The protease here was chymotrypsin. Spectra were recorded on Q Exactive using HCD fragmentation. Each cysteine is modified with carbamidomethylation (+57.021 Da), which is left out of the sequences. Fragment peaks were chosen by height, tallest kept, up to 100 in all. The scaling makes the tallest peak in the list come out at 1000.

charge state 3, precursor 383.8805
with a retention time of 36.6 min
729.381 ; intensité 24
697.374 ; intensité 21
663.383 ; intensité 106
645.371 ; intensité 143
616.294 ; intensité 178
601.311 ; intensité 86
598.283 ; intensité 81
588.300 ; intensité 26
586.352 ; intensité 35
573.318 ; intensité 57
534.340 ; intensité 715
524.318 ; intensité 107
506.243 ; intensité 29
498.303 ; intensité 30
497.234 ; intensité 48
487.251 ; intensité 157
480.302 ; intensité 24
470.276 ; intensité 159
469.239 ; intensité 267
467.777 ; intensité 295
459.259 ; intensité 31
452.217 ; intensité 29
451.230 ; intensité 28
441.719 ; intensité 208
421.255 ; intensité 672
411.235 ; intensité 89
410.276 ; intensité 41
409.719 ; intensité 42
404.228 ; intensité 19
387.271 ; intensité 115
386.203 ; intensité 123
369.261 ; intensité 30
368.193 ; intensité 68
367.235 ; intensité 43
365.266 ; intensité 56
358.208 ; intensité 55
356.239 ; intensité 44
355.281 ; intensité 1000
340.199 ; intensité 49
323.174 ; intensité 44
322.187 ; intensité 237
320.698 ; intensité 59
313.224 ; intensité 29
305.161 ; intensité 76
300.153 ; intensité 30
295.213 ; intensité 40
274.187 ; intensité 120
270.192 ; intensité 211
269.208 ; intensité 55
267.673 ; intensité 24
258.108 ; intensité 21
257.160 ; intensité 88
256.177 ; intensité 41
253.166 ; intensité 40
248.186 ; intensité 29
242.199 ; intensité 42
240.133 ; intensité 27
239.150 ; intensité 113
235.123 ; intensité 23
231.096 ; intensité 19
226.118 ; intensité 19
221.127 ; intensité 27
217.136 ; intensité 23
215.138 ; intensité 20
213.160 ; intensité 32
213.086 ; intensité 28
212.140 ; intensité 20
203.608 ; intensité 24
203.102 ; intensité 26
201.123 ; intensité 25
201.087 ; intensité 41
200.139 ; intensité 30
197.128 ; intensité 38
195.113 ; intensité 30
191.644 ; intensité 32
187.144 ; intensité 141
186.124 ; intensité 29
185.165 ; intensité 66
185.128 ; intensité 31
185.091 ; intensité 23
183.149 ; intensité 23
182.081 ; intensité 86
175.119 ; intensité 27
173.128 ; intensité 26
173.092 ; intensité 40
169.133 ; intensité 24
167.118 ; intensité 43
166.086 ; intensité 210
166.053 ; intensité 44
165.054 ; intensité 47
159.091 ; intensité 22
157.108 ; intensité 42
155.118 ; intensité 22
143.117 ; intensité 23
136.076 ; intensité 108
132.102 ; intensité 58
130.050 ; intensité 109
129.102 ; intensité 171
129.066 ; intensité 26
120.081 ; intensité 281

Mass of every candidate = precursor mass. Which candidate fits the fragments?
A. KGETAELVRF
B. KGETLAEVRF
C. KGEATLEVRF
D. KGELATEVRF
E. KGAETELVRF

Best fit: E
How many b and y ions does each candidate match? 10 for A, 5 for B, 8 for C, 5 for D and 12 for E.

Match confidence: 99%
Assignments:
b3-H2O++	120.081
int(GA)	129.066
y1	166.086
int(AE-CO)	173.092
b4-NH3++	185.091
int(LV-CO)	185.165
b2	186.124
int(AE)	201.087
int(ET-CO)	203.102
int(ET-H2O)	213.086
int(LV)	213.160
int(ET)	231.096
b5-H2O++	235.123
b3-H2O	239.150
b3-NH3	240.133
int(VR)	256.177
b3	257.160
int(GAE)	258.108
y4++	267.673
y2-NH3	305.161
y2	322.187
a4	358.208
b4-H2O	368.193
int(LVR)	369.261
b4	386.203
y3-NH3	404.228
y3	421.255
a5	459.259
b5-H2O	469.239
b5	487.251
int(ELVR)	498.303
y4	534.340
a6	588.300
b6-H2O	598.283
b6	616.294
y5-H2O	645.371
y5	663.383
b7	729.381